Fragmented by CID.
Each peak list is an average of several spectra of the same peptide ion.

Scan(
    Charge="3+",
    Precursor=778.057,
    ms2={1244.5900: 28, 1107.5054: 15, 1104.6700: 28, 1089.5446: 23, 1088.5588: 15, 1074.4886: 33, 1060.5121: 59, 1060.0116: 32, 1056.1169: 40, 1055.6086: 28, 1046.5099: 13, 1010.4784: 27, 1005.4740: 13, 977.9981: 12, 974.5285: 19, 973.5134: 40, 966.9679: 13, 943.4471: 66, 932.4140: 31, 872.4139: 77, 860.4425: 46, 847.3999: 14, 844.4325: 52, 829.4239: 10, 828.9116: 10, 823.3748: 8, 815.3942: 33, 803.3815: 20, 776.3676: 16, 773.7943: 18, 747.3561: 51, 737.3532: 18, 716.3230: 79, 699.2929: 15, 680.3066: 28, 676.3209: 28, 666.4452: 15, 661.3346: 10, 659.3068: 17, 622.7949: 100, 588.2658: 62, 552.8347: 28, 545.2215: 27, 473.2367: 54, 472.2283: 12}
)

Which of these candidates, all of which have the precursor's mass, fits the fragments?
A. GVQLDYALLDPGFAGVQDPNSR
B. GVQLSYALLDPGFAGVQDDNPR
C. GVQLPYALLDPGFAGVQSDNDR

The peptide is GVQLDYALLDPGFAGVQDPNSR (A).

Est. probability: 0.99
Ion assignments: 473.24 y4 | 588.27 y5 | 716.32 y6 | 815.39 y7 | 872.41 y8 | 943.45 y9 | 472.23 y9 2+ | 1244.59 y12 | 622.79 y12 2+ | 680.31 y13 2+ | 828.91 y16 2+ | 676.32 b6 | 747.36 b7 | 860.44 b8 | 973.51 b9 | 1088.56 b10 | 699.29 y6-NH3 | 659.31 b6-NH3 | 829.42 y16 2+ M+1 | 974.53 b9 M+1